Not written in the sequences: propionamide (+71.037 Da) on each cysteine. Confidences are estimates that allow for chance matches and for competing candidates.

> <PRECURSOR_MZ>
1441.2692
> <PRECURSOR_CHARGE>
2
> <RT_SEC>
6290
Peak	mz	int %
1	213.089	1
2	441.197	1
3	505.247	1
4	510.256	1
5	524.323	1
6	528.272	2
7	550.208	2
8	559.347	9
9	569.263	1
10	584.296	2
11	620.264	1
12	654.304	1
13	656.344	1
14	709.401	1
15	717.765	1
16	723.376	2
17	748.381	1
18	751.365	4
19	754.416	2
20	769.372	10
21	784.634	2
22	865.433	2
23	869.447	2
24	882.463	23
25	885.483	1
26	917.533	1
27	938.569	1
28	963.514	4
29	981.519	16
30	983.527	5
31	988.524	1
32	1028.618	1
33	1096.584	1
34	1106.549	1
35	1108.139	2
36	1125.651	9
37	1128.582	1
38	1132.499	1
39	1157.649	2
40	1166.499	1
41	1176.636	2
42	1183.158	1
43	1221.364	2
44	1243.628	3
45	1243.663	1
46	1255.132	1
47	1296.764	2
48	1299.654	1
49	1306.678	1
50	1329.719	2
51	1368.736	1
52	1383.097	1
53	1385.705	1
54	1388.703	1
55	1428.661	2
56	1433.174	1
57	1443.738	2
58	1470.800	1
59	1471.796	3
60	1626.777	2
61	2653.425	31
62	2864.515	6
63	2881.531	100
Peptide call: DIPDGATVLVGGFGLCGIPENLIDALLK - 90%
Mods: only the fixed ones
Molecular formula: C130H213N31O40S
Calculated monoisotopic mass: 2880.5307 Da
Protein's organism: Homo sapiens
Assigned peaks:
- b4+, 441.197
- y5+, 559.347
- b6+, 569.263
- b8-H2O+, 751.365
- b8+, 769.372
- b9+, 882.463
- y16-NH3++, 885.483
- b10-H2O+, 963.514
- b10+, 981.519
- y9+, 1028.618
- y10+, 1125.651
- b14+, 1299.654
- y26+, 2653.425
- p+, 2881.531

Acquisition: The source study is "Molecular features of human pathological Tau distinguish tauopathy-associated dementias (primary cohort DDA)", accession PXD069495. Organism: Homo sapiens. Sample conditions: material: cerebral cortex; clinical group: Alzheimer disease; extract: sarkosyl-insoluble fraction. Digestion was done with trypsin. Data were collected on timsTOF Pro.